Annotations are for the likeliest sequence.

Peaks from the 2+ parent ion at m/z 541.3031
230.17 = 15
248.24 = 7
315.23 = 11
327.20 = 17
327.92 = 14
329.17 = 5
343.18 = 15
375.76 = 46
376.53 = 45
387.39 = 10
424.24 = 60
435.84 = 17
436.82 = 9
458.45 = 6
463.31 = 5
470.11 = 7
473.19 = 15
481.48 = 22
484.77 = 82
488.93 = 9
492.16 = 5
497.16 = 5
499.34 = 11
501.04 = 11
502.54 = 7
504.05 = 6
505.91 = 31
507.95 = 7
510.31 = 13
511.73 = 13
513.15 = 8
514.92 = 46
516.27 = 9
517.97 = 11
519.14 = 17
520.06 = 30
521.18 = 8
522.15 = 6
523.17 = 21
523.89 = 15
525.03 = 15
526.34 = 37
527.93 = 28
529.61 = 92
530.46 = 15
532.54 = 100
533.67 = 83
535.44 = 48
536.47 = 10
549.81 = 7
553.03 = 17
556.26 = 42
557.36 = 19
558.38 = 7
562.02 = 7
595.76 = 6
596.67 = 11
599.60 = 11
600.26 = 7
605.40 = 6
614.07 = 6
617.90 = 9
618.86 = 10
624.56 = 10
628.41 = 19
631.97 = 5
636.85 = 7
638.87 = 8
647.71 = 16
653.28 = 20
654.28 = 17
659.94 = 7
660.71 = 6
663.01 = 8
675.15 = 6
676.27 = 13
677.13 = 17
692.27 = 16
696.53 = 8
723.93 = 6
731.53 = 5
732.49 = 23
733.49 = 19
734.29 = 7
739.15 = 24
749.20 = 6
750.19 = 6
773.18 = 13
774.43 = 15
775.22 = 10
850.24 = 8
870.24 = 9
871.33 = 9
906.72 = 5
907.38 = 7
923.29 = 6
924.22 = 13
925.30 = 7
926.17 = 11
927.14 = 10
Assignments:
y(5) 553.03
y(6) 739.15
b(1) 343.18
b(3) 692.27
b(4) 749.20
b(5) 850.24
b(6) 907.38
a(1) 315.23
precursor-H2O²⁺ 532.54
Top hit: (+229.16)-LWYGTGR
Assignment confidence: 0.95
Mods: a TMT 6/10/11-plex tag on the N-terminus
Elemental formula: C48[13C]4H77N12[15N]O12
Error: -0.3 ppm
Matched intensity: 12%
Backbone bonds with an ion: 6 of 6
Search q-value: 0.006
Source protein: Carbohydrate sulfotransferase 1 (Chst1, Q9EQC0)
Residues: 256-262
Taxon: Mus musculus
Measured neutral mass: 1080.592 Da
Residues the ladder does not order: none

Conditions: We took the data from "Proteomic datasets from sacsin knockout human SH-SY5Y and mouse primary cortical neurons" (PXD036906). The sample analysed here came from Mus musculus. Digestion of the proteins employed trypsin. Precursor fragmentation: CID. The fragment scans are low resolution (about ±0.5 m/z).